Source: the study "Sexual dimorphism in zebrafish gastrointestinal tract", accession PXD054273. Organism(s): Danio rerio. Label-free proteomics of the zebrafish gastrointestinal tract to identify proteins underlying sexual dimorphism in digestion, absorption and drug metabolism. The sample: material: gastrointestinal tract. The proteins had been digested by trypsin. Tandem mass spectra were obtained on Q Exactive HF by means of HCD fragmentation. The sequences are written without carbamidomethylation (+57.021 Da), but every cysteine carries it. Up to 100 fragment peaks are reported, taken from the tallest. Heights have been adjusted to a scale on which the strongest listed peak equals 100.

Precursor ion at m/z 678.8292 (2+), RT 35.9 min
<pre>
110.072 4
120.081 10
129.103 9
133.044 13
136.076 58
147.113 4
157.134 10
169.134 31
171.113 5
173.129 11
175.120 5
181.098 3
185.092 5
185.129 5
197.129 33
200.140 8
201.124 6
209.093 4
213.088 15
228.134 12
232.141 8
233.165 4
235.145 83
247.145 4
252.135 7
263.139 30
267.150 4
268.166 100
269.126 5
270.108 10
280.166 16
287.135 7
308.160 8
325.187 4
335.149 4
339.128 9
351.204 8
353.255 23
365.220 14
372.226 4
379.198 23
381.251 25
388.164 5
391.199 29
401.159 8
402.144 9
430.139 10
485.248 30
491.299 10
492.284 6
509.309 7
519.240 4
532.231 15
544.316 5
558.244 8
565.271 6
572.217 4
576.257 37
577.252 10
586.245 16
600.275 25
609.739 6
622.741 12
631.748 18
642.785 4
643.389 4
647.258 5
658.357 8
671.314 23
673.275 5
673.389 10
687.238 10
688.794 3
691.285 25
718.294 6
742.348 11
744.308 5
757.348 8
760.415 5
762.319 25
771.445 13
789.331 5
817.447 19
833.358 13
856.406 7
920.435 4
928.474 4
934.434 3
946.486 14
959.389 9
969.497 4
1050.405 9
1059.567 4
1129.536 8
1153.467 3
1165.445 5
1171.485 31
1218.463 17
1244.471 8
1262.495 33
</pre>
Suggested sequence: NICIVHCLDGR, probable
Error: +0.0 ppm | Matched intensity: 9% | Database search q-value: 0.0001 | Observed mass: 1355.644 Da | Order not fixed by the main ion series: N1-I2, H6-D9
Peaks accounted for: 485.248 (y8^2); 133.044 (immonium C(cam)); 228.134 (b2); 200.140 (a2); 1129.536 (y9); 757.348 (y6); 232.141 (y2); 856.406 (y7); 565.271 (y9^2); 175.120 (y1); 388.164 (b3); 110.072 (immonium H); 969.497 (y8)